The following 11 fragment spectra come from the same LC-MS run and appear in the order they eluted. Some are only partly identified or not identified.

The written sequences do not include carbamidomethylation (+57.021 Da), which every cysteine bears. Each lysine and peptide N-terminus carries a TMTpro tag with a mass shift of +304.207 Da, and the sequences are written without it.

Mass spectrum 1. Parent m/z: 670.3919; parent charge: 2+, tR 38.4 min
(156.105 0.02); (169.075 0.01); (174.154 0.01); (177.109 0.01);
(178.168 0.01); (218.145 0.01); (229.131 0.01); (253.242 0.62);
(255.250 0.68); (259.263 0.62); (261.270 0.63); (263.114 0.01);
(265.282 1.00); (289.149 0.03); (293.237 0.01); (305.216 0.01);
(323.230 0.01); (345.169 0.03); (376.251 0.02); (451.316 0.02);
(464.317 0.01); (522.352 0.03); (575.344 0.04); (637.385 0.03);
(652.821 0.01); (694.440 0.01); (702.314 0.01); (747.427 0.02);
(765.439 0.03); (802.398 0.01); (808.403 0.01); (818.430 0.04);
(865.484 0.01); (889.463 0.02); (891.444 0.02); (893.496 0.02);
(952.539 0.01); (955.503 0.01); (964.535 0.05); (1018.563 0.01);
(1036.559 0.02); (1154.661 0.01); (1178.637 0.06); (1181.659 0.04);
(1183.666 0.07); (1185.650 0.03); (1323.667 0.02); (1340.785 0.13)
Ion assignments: 451.316: y(1) +K, 522.352: y(2) +A, 637.385: y(3) +D, 765.439: y(4) +Q, 893.496: y(5) +Q, 964.535: y(6) +A, 376.251: b(1) +A, 575.344: b(3) +AQ, 818.430: b(5) +QD, 889.463: b(6) +A, 747.427: y(4)-H2O
Candidate peptides:
#1 AAQQDAK | 0.90

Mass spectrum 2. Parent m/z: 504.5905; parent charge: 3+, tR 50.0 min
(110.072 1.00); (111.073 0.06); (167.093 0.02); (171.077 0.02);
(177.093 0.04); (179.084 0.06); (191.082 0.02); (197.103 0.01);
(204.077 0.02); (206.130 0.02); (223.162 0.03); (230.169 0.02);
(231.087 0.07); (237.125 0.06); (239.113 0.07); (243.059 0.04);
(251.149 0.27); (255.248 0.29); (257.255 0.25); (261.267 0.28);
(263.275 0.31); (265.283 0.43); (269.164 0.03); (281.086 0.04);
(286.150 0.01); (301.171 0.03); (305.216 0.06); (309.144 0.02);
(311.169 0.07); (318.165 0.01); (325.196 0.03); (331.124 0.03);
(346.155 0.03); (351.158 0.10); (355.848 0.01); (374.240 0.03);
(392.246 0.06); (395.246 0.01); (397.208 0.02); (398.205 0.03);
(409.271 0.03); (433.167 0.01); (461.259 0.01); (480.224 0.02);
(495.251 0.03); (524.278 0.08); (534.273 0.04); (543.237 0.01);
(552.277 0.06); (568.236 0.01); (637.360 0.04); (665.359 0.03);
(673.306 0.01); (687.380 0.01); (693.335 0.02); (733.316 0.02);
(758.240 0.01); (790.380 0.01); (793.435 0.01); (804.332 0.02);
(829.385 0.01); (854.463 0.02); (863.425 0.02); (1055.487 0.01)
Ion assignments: 269.164: y(2) +HI, 398.205: y(3) +E, 495.251: y(4) +P, 392.246: b(1) +S, 552.277: b(2) +C, 665.359: b(3) +L, 793.435: b(4) +Q, 251.149: y(2)-H2O, 829.385: y(7)-H2O, 534.273: b(2)-H2O, 863.425: b(5)-NH3, 524.278: a(2), 637.360: a(3), 110.072: immonium H, 305.216: intact tag
Candidate peptides:
#1 SCLQSHPEHI | 0.80
#2 anything else | 0.20

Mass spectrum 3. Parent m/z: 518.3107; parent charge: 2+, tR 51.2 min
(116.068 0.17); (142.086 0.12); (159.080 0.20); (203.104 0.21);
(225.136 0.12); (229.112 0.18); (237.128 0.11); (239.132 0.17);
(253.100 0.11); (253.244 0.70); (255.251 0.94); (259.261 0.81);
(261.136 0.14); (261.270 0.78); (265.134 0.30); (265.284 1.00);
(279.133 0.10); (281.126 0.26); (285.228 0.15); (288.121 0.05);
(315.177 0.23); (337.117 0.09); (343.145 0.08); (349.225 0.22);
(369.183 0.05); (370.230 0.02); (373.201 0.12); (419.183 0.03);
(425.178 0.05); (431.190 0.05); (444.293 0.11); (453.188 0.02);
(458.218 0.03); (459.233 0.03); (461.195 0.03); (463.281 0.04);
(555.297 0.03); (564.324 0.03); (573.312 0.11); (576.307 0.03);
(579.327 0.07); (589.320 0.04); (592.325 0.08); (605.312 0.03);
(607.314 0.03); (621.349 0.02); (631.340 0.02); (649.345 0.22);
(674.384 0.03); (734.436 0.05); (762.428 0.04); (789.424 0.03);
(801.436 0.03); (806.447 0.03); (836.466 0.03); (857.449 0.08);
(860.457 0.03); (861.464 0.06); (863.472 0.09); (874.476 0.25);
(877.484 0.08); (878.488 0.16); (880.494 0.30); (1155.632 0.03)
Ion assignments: 444.293: y(4), 674.384: y(6) +TE, 463.281: b(2) +GT, 592.325: b(3) +E, 649.345: b(4) +G, 762.428: b(5) +L, 631.340: b(4)-H2O, 564.324: a(3), 621.349: a(4), 734.436: a(5)
Candidate peptides:
#1 GTEGLVR | 0.75
#2 anything else | 0.25

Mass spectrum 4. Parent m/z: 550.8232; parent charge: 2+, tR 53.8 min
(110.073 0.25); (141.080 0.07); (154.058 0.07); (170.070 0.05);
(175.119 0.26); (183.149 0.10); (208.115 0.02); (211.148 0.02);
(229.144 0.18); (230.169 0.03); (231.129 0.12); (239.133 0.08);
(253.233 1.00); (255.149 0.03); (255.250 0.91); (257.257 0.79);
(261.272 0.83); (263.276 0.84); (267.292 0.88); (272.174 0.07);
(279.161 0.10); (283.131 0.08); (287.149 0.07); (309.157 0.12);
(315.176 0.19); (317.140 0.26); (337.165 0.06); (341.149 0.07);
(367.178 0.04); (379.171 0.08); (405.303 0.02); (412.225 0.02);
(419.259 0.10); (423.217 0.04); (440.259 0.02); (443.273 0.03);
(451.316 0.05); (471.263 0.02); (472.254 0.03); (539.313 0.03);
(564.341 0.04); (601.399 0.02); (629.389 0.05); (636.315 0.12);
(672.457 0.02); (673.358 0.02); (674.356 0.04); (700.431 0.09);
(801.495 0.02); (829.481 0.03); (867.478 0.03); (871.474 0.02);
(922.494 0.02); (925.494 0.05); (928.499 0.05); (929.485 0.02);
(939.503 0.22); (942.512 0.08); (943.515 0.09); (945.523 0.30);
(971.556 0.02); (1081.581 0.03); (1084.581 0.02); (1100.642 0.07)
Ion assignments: 175.119: y(1) +R, 272.174: y(2) +P, 472.254: y(4) +AE, 419.259: b(2) +GG, 629.389: b(4) +PL, 700.431: b(5) +A, 829.481: b(6) +E, 255.149: y(2)-NH3, 601.399: a(4), 1100.642: precursor
Candidate peptides:
#1 GGPLAEPR | 0.70
#2 anything else | 0.30

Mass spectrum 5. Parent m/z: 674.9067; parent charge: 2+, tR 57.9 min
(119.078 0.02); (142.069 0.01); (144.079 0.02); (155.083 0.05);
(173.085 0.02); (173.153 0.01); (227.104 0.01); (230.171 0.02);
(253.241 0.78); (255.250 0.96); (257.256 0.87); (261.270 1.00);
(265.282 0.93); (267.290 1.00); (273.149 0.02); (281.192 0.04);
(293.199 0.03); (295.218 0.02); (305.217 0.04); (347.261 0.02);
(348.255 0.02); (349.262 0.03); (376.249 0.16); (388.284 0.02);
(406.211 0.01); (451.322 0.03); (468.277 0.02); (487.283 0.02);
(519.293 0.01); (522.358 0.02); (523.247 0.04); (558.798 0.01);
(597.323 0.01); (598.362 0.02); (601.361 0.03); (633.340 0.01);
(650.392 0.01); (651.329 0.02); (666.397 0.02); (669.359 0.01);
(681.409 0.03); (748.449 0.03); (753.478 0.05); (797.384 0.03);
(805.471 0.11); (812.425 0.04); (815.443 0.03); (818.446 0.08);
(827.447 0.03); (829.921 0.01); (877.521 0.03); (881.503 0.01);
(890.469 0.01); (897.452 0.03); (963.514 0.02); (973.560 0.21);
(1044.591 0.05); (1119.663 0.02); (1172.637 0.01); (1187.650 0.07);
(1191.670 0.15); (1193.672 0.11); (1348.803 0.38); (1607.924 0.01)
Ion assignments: 451.322: y(1) +K, 522.358: y(2) +A, 748.449: y(4) +PE, 805.471: y(5) +G, 973.560: y(7) +PA, 487.283: y(7)++, 376.249: b(1) +A, 601.361: b(4) +PAG, 827.447: b(6) +PE, 348.255: a(1), 666.397: precursor-NH3++, 1348.803: precursor
Candidate peptides:
#1 APAGPEAK | 0.50
#2 anything else | 0.50

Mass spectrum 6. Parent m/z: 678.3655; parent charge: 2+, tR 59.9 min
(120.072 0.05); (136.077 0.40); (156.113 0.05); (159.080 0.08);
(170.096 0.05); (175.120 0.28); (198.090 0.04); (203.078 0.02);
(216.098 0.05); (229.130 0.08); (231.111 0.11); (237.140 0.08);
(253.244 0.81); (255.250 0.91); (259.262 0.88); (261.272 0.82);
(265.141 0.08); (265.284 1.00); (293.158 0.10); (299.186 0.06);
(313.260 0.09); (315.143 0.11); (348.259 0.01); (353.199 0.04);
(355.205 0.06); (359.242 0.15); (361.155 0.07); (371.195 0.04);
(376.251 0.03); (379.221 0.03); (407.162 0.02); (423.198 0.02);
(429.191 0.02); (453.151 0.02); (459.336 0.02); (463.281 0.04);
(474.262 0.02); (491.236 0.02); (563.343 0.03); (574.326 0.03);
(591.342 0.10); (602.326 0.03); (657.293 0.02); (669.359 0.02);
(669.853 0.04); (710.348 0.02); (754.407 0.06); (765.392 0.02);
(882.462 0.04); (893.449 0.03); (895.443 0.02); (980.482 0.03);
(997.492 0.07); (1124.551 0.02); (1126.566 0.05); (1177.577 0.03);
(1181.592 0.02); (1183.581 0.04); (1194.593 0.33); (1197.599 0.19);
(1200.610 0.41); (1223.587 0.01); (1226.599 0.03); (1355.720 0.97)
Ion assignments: 175.120: y(1) +R, 359.242: y(3) +AI, 474.262: y(4) +D, 602.326: y(5) +Q, 765.392: y(6) +Y, 893.449: y(7) +Q, 980.482: y(8) +S, 376.251: b(1) +A, 463.281: b(2) +S, 591.342: b(3) +Q, 754.407: b(4) +Y, 882.462: b(5) +Q, 997.492: b(6) +D, 293.158: y(5)-NH3++, 574.326: b(3)-NH3, 348.259: a(1), 563.343: a(3), 669.359: precursor-H2O++, 669.853: precursor-NH3++, 1355.720: precursor, 136.077: immonium Y
Candidate peptides:
#1 ASQYQDAIR | 0.90

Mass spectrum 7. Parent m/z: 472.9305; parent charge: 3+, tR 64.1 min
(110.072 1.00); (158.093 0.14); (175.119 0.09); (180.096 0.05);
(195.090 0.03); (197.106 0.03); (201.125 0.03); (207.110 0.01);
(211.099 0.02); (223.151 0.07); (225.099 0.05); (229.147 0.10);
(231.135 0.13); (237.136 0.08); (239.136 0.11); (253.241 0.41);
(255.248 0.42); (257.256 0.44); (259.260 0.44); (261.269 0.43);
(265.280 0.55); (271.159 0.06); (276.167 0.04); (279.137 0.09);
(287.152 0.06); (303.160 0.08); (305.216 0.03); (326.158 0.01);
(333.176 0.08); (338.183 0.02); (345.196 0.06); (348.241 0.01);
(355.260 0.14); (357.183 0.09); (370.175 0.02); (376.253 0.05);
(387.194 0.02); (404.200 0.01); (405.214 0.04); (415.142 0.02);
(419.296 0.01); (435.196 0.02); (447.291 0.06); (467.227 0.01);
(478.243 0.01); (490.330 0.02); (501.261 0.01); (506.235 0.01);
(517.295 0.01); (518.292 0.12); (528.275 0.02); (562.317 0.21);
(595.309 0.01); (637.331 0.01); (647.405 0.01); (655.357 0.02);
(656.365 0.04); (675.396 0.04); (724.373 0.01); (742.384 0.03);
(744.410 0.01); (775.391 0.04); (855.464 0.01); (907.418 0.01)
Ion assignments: 175.119: y(1) +R, 276.167: y(2) +T, 405.214: y(3) +E, 518.292: y(4) +I, 655.357: y(5) +H, 742.384: y(6) +S, 855.464: y(7) +L, 376.253: b(1) +A, 447.291: b(2) +A, 562.317: b(3) +D, 675.396: b(4) +L, 158.093: y(1)-NH3, 387.194: y(3)-H2O, 501.261: y(4)-NH3, 637.331: y(5)-H2O, 724.373: y(6)-H2O, 744.410: b(5)-H2O, 419.296: a(2), 647.405: a(4), 338.183: int(LSH), 467.227: int(SHIE), 110.072: immonium H, 305.216: intact tag
Candidate peptides:
#1 AADLSHIETR | 0.99

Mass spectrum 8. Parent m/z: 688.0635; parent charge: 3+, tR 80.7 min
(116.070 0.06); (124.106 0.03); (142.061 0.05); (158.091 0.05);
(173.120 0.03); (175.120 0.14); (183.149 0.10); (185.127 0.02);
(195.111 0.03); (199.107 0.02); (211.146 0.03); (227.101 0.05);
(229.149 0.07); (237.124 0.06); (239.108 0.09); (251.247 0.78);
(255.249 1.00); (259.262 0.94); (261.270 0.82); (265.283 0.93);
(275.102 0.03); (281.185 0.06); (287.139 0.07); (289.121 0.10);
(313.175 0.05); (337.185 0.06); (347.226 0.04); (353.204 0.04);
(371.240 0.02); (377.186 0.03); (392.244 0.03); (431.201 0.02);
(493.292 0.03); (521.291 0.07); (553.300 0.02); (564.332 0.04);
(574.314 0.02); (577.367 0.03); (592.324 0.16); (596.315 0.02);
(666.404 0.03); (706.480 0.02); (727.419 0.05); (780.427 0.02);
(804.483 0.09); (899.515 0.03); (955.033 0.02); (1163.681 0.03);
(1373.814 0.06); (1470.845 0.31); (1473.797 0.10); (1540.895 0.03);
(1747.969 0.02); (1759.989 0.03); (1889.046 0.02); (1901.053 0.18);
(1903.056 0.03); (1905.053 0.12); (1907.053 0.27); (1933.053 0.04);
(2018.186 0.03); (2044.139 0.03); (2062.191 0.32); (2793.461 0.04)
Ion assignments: 175.120: y(1) +R, 706.480: y(3) +VK, 1163.681: y(7), 1373.814: y(9) +PL, 1470.845: y(10) +P, 392.244: b(1) +S, 521.291: b(2) +E, 592.324: b(3) +A, 899.515: b(6) +PPL, 158.091: y(1)-NH3, 804.483: y(4)-NH3, 727.419: y(10)-NH3++, 574.314: b(3)-H2O, 493.292: a(2), 564.332: a(3)
Candidate peptides:
#1 SEAPPLVNEDVKR | 0.85
#2 anything else | 0.15

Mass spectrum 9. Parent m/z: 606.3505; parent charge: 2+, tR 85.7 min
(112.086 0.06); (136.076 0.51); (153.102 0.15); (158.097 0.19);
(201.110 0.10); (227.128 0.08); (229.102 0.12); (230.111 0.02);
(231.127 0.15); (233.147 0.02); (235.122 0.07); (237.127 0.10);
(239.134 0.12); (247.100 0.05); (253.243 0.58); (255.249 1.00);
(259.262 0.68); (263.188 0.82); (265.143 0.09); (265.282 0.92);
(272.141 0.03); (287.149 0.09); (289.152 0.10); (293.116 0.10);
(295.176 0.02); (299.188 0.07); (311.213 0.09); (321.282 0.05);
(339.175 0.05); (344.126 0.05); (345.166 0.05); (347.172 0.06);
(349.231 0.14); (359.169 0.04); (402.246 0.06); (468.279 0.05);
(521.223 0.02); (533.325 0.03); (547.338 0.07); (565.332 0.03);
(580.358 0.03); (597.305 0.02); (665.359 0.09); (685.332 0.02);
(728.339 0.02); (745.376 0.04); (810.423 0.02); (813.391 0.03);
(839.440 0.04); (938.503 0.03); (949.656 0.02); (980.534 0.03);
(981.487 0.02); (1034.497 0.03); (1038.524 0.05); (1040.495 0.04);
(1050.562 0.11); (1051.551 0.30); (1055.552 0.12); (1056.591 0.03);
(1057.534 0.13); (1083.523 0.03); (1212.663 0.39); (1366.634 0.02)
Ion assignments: none
Candidate peptides: unknown

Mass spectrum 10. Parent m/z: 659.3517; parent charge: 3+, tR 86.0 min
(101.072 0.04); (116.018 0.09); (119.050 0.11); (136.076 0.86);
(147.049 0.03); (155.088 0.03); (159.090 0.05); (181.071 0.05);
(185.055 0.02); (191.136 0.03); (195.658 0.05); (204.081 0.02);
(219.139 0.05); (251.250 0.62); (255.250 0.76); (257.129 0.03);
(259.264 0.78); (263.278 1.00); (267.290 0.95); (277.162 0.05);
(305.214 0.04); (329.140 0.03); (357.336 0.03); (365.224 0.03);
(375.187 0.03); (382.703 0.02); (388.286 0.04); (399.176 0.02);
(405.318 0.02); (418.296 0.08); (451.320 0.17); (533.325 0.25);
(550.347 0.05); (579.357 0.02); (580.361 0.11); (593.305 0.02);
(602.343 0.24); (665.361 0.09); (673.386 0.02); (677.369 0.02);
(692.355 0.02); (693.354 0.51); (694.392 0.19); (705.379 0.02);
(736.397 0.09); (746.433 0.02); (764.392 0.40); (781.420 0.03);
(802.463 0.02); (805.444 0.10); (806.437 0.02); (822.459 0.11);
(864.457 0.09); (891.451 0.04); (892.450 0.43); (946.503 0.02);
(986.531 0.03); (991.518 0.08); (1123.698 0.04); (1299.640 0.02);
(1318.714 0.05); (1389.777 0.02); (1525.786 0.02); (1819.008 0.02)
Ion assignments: 451.320: y(1) +K, 580.361: y(2) +E, 822.459: y(4) +QN, 418.296: b(1) +I, 533.325: b(2) +D, 693.354: b(3) +C, 764.392: b(4) +A, 892.450: b(5) +Q, 991.518: b(6) +V, 665.361: a(3), 736.397: a(4), 864.457: a(5), 101.072: immonium Q, 136.076: immonium Y, 305.214: intact tag
Candidate peptides:
#1 IDCAQVYQNEK | 0.99

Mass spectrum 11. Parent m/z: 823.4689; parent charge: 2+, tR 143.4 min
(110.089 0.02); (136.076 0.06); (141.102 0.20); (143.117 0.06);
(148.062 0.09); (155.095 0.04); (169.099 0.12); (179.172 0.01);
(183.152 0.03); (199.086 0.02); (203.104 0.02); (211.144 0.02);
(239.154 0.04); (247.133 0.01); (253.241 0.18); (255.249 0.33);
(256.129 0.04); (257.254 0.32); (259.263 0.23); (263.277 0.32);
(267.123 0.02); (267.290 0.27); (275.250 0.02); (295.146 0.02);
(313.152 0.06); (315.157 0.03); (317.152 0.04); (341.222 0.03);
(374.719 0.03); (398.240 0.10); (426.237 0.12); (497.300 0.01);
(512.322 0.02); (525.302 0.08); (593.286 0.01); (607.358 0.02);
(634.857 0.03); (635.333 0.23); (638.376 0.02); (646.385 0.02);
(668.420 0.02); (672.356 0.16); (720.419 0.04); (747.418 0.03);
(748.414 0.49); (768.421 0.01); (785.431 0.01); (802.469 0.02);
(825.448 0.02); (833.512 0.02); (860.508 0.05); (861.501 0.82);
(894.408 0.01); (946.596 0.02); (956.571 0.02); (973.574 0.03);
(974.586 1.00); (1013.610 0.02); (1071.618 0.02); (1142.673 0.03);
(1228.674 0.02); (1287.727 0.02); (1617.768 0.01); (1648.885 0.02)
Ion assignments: 148.062: y(1) +E, 247.133: y(2) +V, 672.356: y(7), 785.431: y(8) +L, 635.333: b(3) +SNE, 748.414: b(4) +I, 861.501: b(5) +I, 974.586: b(6) +L, 1142.673: b(8) +PA, 956.571: b(6)-H2O, 720.419: a(4), 946.596: a(6), 141.102: int(PA-CO), 169.099: int(PA), 211.144: int(LP), 256.129: int(PAS), 313.152: int(PASG), 426.237: int(PASGL), 525.302: int(PASGLV)
Candidate peptides:
#1 SNEIILPASGLVE | 0.99

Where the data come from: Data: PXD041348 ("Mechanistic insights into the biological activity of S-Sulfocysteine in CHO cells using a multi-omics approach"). The sample was taken from Cricetulus griseus. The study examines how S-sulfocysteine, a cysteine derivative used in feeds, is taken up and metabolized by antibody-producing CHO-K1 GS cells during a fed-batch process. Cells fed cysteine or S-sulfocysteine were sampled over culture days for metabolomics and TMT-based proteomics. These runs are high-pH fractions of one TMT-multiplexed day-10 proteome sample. Conditions of this sample: run type: fraction series; strain: CHO-K1 GS; material: cells; extract: tryptic peptides, high pH reversed-phase fraction; fraction: fraction 2. Enzymatic digestion was performed using trypsin. Recorded on timsTOF Pro.